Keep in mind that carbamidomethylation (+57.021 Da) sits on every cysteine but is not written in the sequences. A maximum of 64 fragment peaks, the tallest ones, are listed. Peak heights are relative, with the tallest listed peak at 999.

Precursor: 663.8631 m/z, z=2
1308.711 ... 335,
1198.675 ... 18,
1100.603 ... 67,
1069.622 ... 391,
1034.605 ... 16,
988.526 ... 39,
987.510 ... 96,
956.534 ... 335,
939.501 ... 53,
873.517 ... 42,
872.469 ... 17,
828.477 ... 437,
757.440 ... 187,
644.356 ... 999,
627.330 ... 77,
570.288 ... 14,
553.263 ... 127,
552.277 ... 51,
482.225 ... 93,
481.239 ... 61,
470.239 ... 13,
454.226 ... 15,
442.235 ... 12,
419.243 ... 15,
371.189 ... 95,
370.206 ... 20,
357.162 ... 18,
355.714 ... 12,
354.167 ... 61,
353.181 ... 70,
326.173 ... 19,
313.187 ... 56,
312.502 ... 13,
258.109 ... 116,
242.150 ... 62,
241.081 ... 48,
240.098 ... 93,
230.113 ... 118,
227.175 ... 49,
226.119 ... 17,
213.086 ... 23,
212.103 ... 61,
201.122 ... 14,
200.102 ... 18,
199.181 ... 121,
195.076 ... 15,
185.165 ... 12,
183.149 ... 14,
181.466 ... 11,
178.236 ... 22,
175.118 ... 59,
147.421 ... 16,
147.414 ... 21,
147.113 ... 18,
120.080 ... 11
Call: QELQAIPQMLR - 99%
Modifications: none | Elemental formula: C57H99N17O17S | Calculated monoisotopic mass: 1325.7126 Da | Mass error: -0.7 ppm | Bond coverage: 8 of 10 | Residues the ladder does not order: P7-Q8, M9-L10
Peak identities:
1308.711 ... 335 unknown,
1198.675 ... 18 y10,
1100.603 ... 67 unknown,
1069.622 ... 391 y9,
1034.605 ... 16 unknown,
988.526 ... 39 unknown,
987.510 ... 96 unknown,
956.534 ... 335 y8,
939.501 ... 53 y8-NH3,
873.517 ... 42 unknown,
872.469 ... 17 unknown,
828.477 ... 437 y7,
757.440 ... 187 y6,
644.356 ... 999 y5,
627.330 ... 77 y5-NH3,
570.288 ... 14 b5,
553.263 ... 127 b5-NH3,
552.277 ... 51 b5-H2O,
482.225 ... 93 b4-NH3,
481.239 ... 61 b4-H2O,
470.239 ... 13 unknown,
454.226 ... 15 unknown,
442.235 ... 12 unknown,
419.243 ... 15 y3,
371.189 ... 95 b3,
370.206 ... 20 unknown,
357.162 ... 18 internal-PQM,
355.714 ... 12 unknown,
354.167 ... 61 b3-NH3,
353.181 ... 70 b3-H2O,
326.173 ... 19 unknown,
313.187 ... 56 internal-LQA,
312.502 ... 13 unknown,
258.109 ... 116 b2,
242.150 ... 62 internal-LQ,
241.081 ... 48 b2-NH3,
240.098 ... 93 b2-H2O,
230.113 ... 118 a2,
227.175 ... 49 unknown,
226.119 ... 17 internal-PQ,
213.086 ... 23 unknown,
212.103 ... 61 unknown,
201.122 ... 14 unknown,
200.102 ... 18 internal-QA,
199.181 ... 121 unknown,
195.076 ... 15 unknown,
185.165 ... 12 unknown,
183.149 ... 14 unknown,
181.466 ... 11 unknown,
178.236 ... 22 unknown,
175.118 ... 59 y1,
147.421 ... 16 unknown,
147.414 ... 21 unknown,
147.113 ... 18 unknown,
120.080 ... 11 unknown

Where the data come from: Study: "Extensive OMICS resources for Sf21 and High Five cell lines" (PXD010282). The study covers Spodoptera frugiperda and Trichoplusia ni. Sample details: strain: High Five; material: cells; extract: tryptic peptides, high pH reversed-phase prefractionated; method: MaxQuant Andromeda peak list, HCD FTMS. Protease: trypsin. Fragment peaks have been charge-reduced to 1+ wherever their charge could be determined.